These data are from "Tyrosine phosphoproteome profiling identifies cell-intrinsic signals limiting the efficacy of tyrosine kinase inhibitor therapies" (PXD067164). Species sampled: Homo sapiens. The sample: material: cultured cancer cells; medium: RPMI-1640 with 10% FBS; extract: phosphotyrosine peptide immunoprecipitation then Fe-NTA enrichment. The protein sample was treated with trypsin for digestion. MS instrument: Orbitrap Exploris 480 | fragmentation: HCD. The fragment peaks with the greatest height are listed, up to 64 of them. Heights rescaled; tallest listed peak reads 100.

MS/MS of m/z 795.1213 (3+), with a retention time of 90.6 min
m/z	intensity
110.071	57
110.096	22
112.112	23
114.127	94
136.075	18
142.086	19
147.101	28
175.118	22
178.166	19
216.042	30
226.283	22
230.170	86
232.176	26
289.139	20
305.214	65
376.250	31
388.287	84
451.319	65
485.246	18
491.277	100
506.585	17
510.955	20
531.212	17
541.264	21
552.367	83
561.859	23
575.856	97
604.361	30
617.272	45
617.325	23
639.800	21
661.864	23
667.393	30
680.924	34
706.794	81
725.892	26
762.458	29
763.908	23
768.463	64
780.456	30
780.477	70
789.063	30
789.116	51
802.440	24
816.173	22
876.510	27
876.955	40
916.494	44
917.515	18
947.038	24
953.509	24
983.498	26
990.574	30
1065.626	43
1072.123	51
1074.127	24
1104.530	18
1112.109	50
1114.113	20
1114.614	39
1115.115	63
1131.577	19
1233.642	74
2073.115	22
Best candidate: (tmtpro)-ADLNK(tmtpro)PLY(ph)IDTK(tmtpro)
Confidence: very high
Mods: a TMTpro tag on the N-terminus, a TMTpro tag on K5, phosphorylation on Y8 and a TMTpro tag on K12
Chemical formula: C87[13C]21H179N18[15N]6O32P
Calculated monoisotopic mass: 2382.3381 Da
Intensity explained: 38%
Cleavages seen: 9 of 11
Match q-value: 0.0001
Source protein: SH3 and multiple ankyrin repeat domains protein 2 (SHANK2, Q9UPX8)
Neutral mass: 2382.342 Da
Residues the ladder does not order: N4-K5, P6-L7
Interpreted peaks:
110.071	57	unassigned
110.096	22	unassigned
112.112	23	unassigned
114.127	94	unassigned
136.075	18	imm Y
142.086	19	unassigned
147.101	28	unassigned
175.118	22	unassigned
178.166	19	unassigned
216.042	30	imm Y(ph)
226.283	22	unassigned
230.170	86	unassigned
232.176	26	unassigned
289.139	20	unassigned
305.214	65	whole tag
376.250	31	b1
388.287	84	unassigned
451.319	65	y1
485.246	18	unassigned
491.277	100	b2
506.585	17	unassigned
510.955	20	unassigned
531.212	17	unassigned
541.264	21	unassigned
552.367	83	y2
561.859	23	unassigned
575.856	97	b5^2
604.361	30	b3
617.272	45	unassigned
617.325	23	y7^2
639.800	21	unassigned
661.864	23	unassigned
667.393	30	y3
680.924	34	b7^2
706.794	81	unassigned
725.892	26	unassigned
762.458	29	prec-98^3
763.908	23	unassigned
768.463	64	unassigned
780.456	30	unassigned
780.477	70	y4
789.063	30	unassigned
789.116	51	prec-18^3
802.440	24	b8^2
816.173	22	unassigned
876.510	27	unassigned
876.955	40	unassigned
916.494	44	b10^2
917.515	18	unassigned
947.038	24	y10^2
953.509	24	unassigned
983.498	26	unassigned
990.574	30	unassigned
1065.626	43	unassigned
1072.123	51	unassigned
1074.127	24	unassigned
1104.530	18	unassigned
1112.109	50	unassigned
1114.113	20	unassigned
1114.614	39	unassigned
1115.115	63	unassigned
1131.577	19	unassigned
1233.642	74	y7
2073.115	22	unassigned